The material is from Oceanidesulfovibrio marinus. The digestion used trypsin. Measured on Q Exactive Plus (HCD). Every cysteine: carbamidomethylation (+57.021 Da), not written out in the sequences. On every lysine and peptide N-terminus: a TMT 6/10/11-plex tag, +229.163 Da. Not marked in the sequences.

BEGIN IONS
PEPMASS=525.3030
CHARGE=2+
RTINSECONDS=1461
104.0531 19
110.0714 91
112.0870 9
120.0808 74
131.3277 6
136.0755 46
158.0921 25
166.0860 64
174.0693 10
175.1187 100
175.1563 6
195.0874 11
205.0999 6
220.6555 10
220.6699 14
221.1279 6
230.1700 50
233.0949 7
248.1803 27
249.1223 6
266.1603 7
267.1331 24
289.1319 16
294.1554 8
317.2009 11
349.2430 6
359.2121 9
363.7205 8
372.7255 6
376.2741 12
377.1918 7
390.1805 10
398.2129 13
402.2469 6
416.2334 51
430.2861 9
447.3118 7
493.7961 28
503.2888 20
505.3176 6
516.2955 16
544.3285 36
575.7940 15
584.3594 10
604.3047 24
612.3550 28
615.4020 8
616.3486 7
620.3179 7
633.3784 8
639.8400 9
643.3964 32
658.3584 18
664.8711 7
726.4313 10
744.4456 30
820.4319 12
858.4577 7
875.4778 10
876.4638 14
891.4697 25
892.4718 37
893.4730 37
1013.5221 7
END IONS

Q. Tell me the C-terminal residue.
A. Arginine [R].

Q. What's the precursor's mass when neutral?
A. A neutral mass of 1048.591 Da follows from (m/z − 1.00728) × 2.

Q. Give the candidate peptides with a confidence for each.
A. {"SLNVTMR": 0.99}

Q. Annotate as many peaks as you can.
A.
| m/z | ion |
|---|---|
| 175.1187 | y1 |
| 620.3179 | y5 |
| 317.2009 | b1 |
| 430.2861 | b2 |
| 544.3285 | b3 |
| 643.3964 | b4 |
| 744.4456 | b5 |
| 875.4778 | b6 |
| 158.0921 | y1-NH3 |
| 289.1319 | y2-NH3 |
| 390.1805 | y3-NH3 |
| 726.4313 | b5-H2O |
| 858.4577 | b6-NH3 |
| 615.4020 | a4 |
| 516.2955 | p-H2O^2 |
| 104.0531 | Imm-M |
| 112.0870 | Imm-R-NH3 |
| 230.1700 | tag ion |

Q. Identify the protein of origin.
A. isocitrate dehydrogenase (NADP(+)) (E8L03_10170, A0ABX6NFC1), residues 87 to 93; number of other genes with the same peptide: 1.